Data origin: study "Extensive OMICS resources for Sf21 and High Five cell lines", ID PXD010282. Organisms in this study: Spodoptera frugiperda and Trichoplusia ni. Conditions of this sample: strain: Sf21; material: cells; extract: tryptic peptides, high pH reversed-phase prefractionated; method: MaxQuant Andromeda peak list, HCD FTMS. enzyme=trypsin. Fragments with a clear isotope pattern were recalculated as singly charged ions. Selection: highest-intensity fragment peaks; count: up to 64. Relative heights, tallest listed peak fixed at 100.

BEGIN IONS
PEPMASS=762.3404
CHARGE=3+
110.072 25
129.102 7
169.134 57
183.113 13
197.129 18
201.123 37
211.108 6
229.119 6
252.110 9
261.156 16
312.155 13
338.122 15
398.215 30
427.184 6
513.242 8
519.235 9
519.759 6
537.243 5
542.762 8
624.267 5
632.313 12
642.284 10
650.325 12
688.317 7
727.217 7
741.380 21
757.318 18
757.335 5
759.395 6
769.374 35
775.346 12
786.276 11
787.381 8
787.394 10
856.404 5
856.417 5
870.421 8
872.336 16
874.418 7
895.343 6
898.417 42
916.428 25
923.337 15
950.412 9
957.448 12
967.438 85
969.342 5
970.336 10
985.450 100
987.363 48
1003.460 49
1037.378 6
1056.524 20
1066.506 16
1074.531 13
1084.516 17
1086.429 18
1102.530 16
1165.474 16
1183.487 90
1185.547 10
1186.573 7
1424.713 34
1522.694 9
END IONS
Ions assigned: 261.156 [y(2)], 398.215 [y(3)], 513.242 [y(4)], 642.284 [y(5)], 757.318 [y(6)], 872.336 [y(7)], 987.363 [y(8)], 1086.429 [y(9)], 1183.487 [y(10)], 229.119 [b(2)], 537.243 [b(5)], 650.325 [b(6)], 787.381 [b(7)], 916.428 [b(8)], 1003.460 [b(9)], 1102.530 [b(10)], 129.102 [y(1)-18], 970.336 [y(8)-17], 1165.474 [y(10)-18], 211.108 [b(2)-18], 519.235 [b(5)-18], 632.313 [b(6)-18], 769.374 [b(7)-18], 898.417 [b(8)-18], 985.450 [b(9)-18], 1084.516 [b(10)-18], 542.762 [b(10)-18^2], 201.123 [a(2)], 759.395 [a(7)], 1074.531 [a(10)], 169.134 [int. VP-28], 197.129 [int. VP], 252.110 [int. NH], 312.155 [int. PVD], 427.184 [int. PVDD], 110.072 [imm(H)]
Putative peptide: EVGNHLHESVPVDDDEDHNK (secure, 99%)
Modifications: none
Mass error: +0.1 ppm
Explained intensity: 69%
Bond coverage: 15 of 19
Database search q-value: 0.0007
Precursor neutral mass: 2283.999 Da
Order taken from the database: E1-V2, G3-H5, N19-K20